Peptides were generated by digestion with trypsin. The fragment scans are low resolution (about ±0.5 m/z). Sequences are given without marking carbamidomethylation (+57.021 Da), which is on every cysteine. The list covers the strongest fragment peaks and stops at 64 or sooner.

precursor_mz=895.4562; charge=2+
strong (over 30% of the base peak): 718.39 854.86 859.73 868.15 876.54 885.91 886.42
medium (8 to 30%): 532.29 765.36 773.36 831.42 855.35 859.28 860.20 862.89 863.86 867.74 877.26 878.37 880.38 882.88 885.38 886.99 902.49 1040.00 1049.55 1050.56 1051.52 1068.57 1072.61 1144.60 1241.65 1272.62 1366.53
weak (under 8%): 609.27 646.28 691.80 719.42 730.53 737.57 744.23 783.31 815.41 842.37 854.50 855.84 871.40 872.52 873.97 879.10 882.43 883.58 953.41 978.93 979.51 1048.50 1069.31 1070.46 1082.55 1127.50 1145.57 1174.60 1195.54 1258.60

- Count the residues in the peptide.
  It contains 15 residues.

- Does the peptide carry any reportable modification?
  No, none to report.

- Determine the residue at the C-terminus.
  Arginine, written R.

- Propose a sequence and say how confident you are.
  FLEQQNQALSVEVER (99%)

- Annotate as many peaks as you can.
  532.29 -> y4+ | 646.28 -> b5+ | 718.39 -> y6+ | 719.42 -> y6+ iso1 | 765.36 -> y13++ | 831.42 -> y7+ | 871.40 -> b7-NH3+ | 885.38 -> y8-NH3+ | 886.42 -> precursor-H2O++ | 902.49 -> y8+ | 1072.61 -> b9+ | 1127.50 -> y10-NH3+ | 1144.60 -> y10+ | 1145.57 -> y10+ iso1 | 1241.65 -> b11-NH3+ | 1258.60 -> b11+ | 1272.62 -> y11+

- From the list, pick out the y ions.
  y4, y6, y7, y8, y10, y11 and y13.

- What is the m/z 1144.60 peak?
  mz=1144.60; ion=y10+; description=the last 10 residues (NQALSVEVER), charge 1+